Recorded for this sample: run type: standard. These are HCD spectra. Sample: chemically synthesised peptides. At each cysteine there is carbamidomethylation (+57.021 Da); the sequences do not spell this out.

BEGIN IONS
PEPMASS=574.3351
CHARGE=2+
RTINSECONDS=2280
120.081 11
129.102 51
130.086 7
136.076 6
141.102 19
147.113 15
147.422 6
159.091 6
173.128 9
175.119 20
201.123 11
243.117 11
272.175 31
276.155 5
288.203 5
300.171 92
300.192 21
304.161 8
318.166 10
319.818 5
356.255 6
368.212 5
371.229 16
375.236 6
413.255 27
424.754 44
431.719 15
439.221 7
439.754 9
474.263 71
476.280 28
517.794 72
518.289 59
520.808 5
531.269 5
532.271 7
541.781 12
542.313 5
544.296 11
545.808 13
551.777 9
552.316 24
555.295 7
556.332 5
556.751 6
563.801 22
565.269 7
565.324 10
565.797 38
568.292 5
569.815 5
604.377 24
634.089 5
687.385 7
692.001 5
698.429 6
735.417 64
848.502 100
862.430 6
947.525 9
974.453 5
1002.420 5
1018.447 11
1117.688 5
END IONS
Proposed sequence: IWLMKTSLR [near certain]
Modified residues: none | Monoisotopic mass: 1146.6583 Da | Precursor error: -2.3 ppm | Explained intensity: 48% | Bonds covered: 8 of 8
Ions assigned: 175.119: y1+, 288.203: y2+, 375.236: y3+, 476.280: y4+, 604.377: y5+, 735.417: y6+, 368.212: y6++, 848.502: y7+, 424.754: y7++, 517.794: y8++, 300.171: b2+, 413.255: b3+, 544.296: b4+, 272.175: a2+, 173.128: internal SL-CO, 201.123: internal SL, 159.091: Imm-W